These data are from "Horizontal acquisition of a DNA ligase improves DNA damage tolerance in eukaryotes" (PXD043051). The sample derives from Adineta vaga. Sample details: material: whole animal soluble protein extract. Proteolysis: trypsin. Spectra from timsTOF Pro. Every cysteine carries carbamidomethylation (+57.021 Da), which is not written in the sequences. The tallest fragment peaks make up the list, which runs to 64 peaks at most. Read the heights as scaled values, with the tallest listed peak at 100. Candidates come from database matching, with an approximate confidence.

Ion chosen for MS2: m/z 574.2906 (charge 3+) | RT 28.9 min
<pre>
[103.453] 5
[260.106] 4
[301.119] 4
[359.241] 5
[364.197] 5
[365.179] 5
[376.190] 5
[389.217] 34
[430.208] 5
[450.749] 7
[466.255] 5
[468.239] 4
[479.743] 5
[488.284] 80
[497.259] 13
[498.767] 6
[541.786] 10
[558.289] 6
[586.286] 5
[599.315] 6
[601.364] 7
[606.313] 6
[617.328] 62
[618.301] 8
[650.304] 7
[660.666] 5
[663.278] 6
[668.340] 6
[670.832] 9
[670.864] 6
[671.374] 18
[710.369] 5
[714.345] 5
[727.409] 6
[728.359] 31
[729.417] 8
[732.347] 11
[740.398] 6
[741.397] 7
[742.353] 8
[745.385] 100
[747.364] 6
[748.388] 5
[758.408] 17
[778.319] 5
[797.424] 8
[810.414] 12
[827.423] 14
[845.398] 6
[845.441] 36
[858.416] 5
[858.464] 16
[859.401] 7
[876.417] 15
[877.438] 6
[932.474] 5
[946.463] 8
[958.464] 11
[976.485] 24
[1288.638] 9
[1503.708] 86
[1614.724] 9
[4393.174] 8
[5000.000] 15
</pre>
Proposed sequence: IKEATGASSMQEVVDR, 0.90
Molecular formula: C70H121N21O27S
Mass error: +2.2 ppm
Explained intensity: 55%
Protein match: ODAD1 central coiled coil region domain-containing protein (BJG266_LOCUS43786, A0A815U5K1)
Position in protein: 309-324
Residues the ladder does not order: I1-A7, V14-R16
Peak annotations: 745.39 = y(6); 488.28 = y(4); 617.33 = y(5); 845.44 = b(9); 389.22 = y(3); 728.36 = y(6)-NH3; 976.49 = b(10); 671.37 = b(7); 758.41 = b(8); 876.42 = y(7); 827.42 = b(9)-H2O; 958.46 = b(10)-H2O; 859.40 = y(7)-NH3; 740.40 = b(8)-H2O; 599.32 = y(5)-H2O; 364.20 = y(6)-H2O^2+; 858.42 = y(7)-H2O; 479.74 = b(10)-H2O^2+; 430.21 = y(7)-NH3^2+; 260.11 = internal-MQ